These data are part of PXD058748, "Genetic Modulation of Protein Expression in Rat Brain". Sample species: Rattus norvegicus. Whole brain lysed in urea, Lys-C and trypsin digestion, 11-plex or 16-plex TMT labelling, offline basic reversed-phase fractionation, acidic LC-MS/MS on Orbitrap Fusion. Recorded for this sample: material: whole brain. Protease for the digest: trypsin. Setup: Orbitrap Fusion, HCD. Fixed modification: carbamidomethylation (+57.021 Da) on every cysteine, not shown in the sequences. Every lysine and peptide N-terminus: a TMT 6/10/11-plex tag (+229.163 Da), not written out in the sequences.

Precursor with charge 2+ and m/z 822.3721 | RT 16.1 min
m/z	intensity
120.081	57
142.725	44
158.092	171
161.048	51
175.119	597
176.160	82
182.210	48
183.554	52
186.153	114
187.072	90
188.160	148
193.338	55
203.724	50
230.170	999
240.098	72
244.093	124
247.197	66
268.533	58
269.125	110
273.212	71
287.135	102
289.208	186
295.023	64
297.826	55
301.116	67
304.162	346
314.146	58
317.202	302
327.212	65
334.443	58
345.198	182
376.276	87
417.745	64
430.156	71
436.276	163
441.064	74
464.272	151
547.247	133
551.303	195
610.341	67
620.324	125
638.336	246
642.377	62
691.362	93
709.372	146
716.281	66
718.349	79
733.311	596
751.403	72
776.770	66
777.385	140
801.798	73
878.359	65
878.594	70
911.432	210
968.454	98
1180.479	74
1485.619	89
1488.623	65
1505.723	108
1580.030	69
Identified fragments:
imm F: 120.081
y1-NH3: 158.092
y1: 175.119
internal GE: 187.072
tag ion: 230.170
internal EN: 244.093
y2-NH3: 287.135
a1: 289.208
internal GEN: 301.116
y2: 304.162
b1: 317.202
internal GENE: 430.156
a2: 436.276
b2: 464.272
y4: 547.247
b3: 551.303
a4: 610.341
b4-H2O: 620.324
b4: 638.336
b5-H2O: 691.362
b5: 709.372
y6-NH3: 716.281
y6: 733.311
b7: 911.432
b8: 968.454
y11: 1180.479
Likeliest peptide: SFSSASDGENEER, 99%
Modifications: only the fixed ones | Elemental formula: C63[13C]4H103N18[15N]O29 | Mass error: +1.4 ppm | Intensity explained: 67% | Protein match: RNA polymerase II subunit A C-terminal domain phosphatase (Ctdp1, A0A0G2K0J7) | Location: 529-541 | Species: Rattus norvegicus